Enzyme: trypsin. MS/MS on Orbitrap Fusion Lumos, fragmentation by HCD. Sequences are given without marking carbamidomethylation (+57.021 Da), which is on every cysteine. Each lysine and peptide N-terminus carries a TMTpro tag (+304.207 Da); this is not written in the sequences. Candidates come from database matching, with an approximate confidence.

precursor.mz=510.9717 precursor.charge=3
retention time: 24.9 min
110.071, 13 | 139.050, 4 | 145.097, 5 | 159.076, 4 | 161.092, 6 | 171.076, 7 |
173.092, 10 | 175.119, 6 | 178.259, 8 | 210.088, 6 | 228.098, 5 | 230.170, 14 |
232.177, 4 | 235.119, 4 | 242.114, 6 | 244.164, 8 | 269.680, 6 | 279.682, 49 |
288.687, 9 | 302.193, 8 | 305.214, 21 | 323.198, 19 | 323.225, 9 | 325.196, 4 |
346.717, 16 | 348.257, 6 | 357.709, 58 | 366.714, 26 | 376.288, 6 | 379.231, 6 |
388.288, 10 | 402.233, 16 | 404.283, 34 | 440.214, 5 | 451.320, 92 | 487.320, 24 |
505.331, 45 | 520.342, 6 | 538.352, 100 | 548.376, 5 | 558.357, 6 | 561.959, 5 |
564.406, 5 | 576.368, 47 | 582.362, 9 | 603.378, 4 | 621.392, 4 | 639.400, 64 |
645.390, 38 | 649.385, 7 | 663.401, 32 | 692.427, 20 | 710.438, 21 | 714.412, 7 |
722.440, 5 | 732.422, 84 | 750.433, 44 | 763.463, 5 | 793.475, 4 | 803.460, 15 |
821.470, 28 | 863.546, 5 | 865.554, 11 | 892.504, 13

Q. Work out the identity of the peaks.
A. y1 +K = 451.320, y2 +S = 538.352, y2++ = 269.680, y3 +T = 639.400, y4 +A = 710.438, b1 +V = 404.283, b2 +T = 505.331, b3 +A = 576.368, b4 +S = 663.401, b5 +S = 750.433, b6 +A = 821.470, b7 +A = 892.504, y2-H2O = 520.342, y3-H2O = 621.392, y4-H2O = 692.427, y4-H2O++ = 346.717, y5-H2O = 763.463, b2-H2O = 487.320, b3-H2O = 558.357, b4-H2O = 645.390, b5-H2O = 732.422, b6-H2O = 803.460, a1 = 376.288, a3 = 548.376, a5 = 722.440, a6 = 793.475, TA-CO internal = 145.097, AS internal = 159.076, TA internal = 173.092, cleaved tag = 305.214

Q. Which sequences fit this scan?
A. VTASSAATSK (prob. 99%)

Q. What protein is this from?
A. Calpastatin (Cast, P51125), residues 71 to 80.

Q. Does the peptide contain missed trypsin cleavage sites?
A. Missed sites: 0.

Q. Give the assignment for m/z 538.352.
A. Peak m/z 538.352 -> y2: the last 2 residues (SK), charge 1+.